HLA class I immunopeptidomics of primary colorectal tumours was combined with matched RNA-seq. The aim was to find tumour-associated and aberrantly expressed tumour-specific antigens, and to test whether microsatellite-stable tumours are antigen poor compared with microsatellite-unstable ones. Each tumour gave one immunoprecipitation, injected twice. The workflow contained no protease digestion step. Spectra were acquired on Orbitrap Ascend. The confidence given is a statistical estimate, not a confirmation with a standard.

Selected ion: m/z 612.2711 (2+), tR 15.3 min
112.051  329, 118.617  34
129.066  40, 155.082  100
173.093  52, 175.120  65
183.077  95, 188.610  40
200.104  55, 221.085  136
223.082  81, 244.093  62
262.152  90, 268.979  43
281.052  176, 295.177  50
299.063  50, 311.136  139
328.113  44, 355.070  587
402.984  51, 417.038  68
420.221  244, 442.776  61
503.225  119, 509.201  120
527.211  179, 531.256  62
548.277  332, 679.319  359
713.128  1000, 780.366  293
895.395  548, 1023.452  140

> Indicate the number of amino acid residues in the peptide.
It has 11 residues.

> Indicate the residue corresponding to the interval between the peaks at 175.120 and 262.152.
Gap of 87.032 observed, consistent with residue mass 87.032 for serine (S).

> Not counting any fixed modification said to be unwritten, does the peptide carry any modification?
No, none.

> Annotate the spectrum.
175.120 is y(1) +R, 262.152 is y(2) +S, 420.221 is y(4) +GT, 548.277 is y(5) +Q, 679.319 is y(6) +M, 780.366 is y(7) +T, 895.395 is y(8) +D, 1023.452 is y(9) +Q, 531.256 is y(5)-NH3, 503.225 is y(9)-H2O^2+, 183.077 is b(2)-H2O, 311.136 is b(3)-H2O, 527.211 is b(5)-H2O, 173.093 is a(2), 200.104 is internal AQ, 244.093 is internal QD

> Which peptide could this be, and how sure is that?
EAQDTMQGTSR (very high)

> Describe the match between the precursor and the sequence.
theoretical_mz=612.2697; error=+2.3 ppm.

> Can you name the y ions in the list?
y1, y2, y4, y5, y6, y7, y8 and y9.